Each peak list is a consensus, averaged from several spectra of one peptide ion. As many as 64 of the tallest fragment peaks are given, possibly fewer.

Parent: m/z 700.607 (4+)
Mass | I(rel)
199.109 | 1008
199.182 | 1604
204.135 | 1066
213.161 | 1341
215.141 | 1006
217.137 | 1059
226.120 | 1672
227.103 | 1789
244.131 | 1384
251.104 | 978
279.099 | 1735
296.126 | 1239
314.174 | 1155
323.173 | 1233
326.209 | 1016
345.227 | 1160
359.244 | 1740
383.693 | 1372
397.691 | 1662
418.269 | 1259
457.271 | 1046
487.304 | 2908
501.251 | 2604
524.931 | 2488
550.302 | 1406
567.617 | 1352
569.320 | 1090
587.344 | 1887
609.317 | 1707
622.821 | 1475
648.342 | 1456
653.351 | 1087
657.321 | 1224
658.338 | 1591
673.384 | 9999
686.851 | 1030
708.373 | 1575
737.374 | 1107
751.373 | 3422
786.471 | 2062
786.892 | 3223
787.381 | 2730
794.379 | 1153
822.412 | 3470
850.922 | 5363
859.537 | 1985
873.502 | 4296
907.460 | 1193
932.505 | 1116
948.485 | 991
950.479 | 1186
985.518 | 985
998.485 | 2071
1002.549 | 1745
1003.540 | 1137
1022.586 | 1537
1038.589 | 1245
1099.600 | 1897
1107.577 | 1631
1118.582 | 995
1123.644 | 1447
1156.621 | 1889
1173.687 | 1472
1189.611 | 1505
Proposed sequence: ARDAGWHITVHAGEAAGPESIWQAIR
Chance of being right: 0.99
Calculated mass: 2798.4001 Da | Matched intensity: 64% | Bond coverage: 17 of 25 | Source protein: Adenosine deaminase (add, P22333) | Residues: 187-212 | Species: Escherichia coli
Fragment assignments:
199.11 int(PE-CO)
215.14 int(IT)
226.12 int(AGP)
227.10 int(PE)
359.24 y_3
397.69 b_7^2
487.30 y_4
501.25 b_14^3
524.93 b_15^3
550.30 y_9^2
567.62 b_17^3
622.82 b_11^2
657.32 b_6
658.34 b_12^2
673.38 y_5
686.85 b_13^2
751.37 b_14^2
786.47 y_6
786.89 b_15^2
787.38 b_15^2 M+1
794.38 b_7
822.41 b_16^2
850.92 b_17^2
873.50 y_7
907.46 b_8
985.52 y_8-NH3
998.49 b_20-H2O^2
1002.55 y_8
1003.54 y_19^2
1099.60 y_9
1107.58 b_10
1156.62 y_10

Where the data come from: The sample analysed here came from Escherichia coli. Fragmented using HCD.